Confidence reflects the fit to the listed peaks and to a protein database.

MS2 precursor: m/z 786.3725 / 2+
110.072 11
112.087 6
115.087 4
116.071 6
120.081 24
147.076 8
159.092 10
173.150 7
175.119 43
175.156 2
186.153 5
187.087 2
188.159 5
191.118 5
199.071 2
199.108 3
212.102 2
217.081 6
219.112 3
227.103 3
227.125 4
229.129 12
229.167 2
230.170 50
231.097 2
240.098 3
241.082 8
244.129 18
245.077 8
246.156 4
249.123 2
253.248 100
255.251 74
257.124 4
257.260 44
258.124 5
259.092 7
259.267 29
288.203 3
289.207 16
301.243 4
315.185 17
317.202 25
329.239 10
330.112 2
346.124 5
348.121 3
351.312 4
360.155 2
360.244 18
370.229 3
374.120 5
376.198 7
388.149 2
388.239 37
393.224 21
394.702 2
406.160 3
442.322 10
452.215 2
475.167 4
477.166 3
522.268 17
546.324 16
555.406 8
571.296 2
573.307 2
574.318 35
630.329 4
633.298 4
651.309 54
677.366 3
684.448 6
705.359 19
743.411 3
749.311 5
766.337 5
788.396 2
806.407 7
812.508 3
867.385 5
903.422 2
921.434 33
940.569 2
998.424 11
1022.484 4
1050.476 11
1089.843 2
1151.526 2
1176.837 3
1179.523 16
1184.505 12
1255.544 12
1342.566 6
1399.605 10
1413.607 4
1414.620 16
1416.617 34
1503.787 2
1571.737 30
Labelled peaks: 112.087 = immonium R-NH3, 120.081 = immonium F, 159.092 = immonium W, 175.119 = y1, 191.118 = FA-CO internal, 199.071 = TD-H2O internal, 217.081 = TD internal, 219.112 = FA internal, 229.129 = y2-NH3, 230.170 = intact tag, 231.097 = EE-CO internal, 241.082 = EE-H2O internal, 245.077 = DE internal, 246.156 = y2, 258.124 = AW internal, 259.092 = EE internal, 289.207 = a1, 317.202 = b1, 330.112 = MTD-H2O internal, 346.124 = TDE internal, 348.121 = MTD internal, 360.244 = a2, 370.229 = b2-H2O, 374.120 = DEE internal, 376.198 = y3-NH3, 388.149 = EEF-H2O internal, 388.239 = b2, 393.224 = y3, 406.160 = EEF internal, 475.167 = TDEE internal, 477.166 = MTDE internal, 522.268 = y4, 546.324 = a3, 574.318 = b3, 633.298 = y5-H2O, 651.309 = y5, 677.366 = a4, 705.359 = b4, 749.311 = y6-NH3, 766.337 = y6, 788.396 = b5-H2O, 806.407 = b5, 867.385 = y7, 903.422 = b6-H2O, 921.434 = b6, 998.424 = y8, 1022.484 = a7, 1050.476 = b7, 1151.526 = a8, 1179.523 = b8, 1184.505 = y9, 1255.544 = y10, 1571.737 = p
Ranked matches:
* [+229.1629]-SAWMTDEEFAR (99%)
Modifications: a TMT 6/10/11-plex tag on the N-terminus | Matched intensity: 57% | Cleavages seen: 10 of 10 | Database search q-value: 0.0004 | Measured neutral mass: 1570.730 Da | Order not fixed by the main ion series: none

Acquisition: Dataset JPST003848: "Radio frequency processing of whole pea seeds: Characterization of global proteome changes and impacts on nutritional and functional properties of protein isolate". Taxon: Lathyrus oleraceus subsp. oleraceus. Experimental condition: material: seed protein isolate. Digestion: trypsin. The instrument used was Q Exactive.